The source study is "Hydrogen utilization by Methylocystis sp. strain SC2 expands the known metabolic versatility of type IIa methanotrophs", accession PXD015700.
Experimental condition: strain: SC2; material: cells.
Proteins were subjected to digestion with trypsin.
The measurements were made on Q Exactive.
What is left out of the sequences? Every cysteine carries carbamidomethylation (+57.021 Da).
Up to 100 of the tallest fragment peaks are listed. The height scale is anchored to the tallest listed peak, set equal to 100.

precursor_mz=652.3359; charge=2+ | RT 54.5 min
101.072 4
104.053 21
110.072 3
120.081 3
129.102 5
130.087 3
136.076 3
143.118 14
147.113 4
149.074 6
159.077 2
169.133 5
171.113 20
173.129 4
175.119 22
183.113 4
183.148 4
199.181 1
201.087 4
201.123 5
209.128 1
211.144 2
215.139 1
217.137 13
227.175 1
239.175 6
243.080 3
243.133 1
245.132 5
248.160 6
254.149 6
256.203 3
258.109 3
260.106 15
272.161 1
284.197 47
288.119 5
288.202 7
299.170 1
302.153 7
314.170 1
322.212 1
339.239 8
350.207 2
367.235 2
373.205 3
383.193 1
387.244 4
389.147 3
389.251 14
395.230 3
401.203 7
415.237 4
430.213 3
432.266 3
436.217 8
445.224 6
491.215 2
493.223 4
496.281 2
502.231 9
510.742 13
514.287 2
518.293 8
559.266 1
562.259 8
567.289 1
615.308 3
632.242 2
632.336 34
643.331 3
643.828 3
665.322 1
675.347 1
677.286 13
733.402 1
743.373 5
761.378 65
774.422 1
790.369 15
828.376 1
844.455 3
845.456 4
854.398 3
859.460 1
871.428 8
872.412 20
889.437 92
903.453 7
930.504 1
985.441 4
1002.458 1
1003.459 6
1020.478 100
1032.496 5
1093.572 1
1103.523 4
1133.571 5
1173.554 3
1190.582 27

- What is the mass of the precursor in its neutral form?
  With 1.00728 as the proton mass, (m/z − 1.00728) × 2 = 1302.657 Da.

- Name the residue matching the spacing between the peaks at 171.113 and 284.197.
  The distance between the peaks is 113.084, which fits the residue mass of leucine or isoleucine (L/I), 113.084.

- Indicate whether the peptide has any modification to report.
  No, nothing to report.

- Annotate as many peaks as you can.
  y1 +R	175.119
y2 +I	288.202
y3 +T	389.251
y4 +E	518.293
y5 +N	632.336
y6 +E	761.378
y7 +Q	889.437
y7^2+	445.224
y8 +M	1020.478
y8^2+	510.742
y9 +I	1133.571
y9^2+	567.289
y10 +G	1190.582
b2 +LG	171.113
b3 +I	284.197
b4 +M	415.237
y5-17	615.308
y6-18	743.373
y7-18	871.428
y7-17	872.412
y7-18^2+	436.217
y8-18	1002.458
y8-17	1003.459
y8-17^2+	502.231
y10-17	1173.554
a2	143.118
a3	256.203
a4	387.244
precursor-18^2+	643.331
precursor-17^2+	643.828
internal TI	215.139
internal IM-28	217.137
internal IM	245.132
internal QE	258.109
internal MQ	260.106
internal GIM	302.153
internal MQE	389.147
internal GIMQ	430.213
immonium Q	101.072
immonium M	104.053

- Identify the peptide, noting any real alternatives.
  {"LGIMQENETIR": 0.99}